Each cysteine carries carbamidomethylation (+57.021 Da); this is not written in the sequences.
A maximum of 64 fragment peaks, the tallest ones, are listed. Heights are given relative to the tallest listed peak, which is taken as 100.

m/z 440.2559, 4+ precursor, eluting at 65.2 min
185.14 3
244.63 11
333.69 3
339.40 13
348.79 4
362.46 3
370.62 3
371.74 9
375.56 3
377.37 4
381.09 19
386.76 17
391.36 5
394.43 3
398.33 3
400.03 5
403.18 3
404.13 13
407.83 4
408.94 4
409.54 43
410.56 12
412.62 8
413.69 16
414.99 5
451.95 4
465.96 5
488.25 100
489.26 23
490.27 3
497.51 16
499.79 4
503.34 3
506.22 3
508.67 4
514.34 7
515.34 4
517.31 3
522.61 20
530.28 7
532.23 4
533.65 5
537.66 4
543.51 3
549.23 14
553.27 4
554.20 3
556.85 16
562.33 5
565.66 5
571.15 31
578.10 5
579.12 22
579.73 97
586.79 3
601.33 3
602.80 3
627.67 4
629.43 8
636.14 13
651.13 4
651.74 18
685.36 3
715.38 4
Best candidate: IGTRFKQVLNLPRSE [99%]
Modifications: none
Formula: C78H132N24O22
Theoretical neutral mass: 1756.9948 Da
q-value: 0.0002
Protein match: Eukaryotic translation initiation factor 4E-1 (tif451, P78954)
Position in protein: 180-194
Species: Schizosaccharomyces pombe
Precursor neutral mass: 1756.994 Da
Residues whose order the peaks leave open: G2-L9, P12-E15
Fragment assignments:
  244.63 y(4) 2+
  386.76 b(10) 3+
  488.25 y(4)
  489.26 y(4) iso1
  522.61 b(9) 2+
  549.23 y(14) 3+
  579.73 b(10) 2+
  601.33 y(5)
  636.14 b(11) 2+
  715.38 y(6)

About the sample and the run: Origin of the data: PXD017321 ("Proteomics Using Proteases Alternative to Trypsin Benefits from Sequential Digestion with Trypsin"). Source organism: Schizosaccharomyces pombe OY26. Sample details: strain: oy26; material: whole cell lysate; extract: in-gel digest with GluC. Proteolysis was carried out with Glu-C. Acquired on LTQ Orbitrap Elite with CID. Fragments were measured at unit resolution, so match them within 0.5 m/z.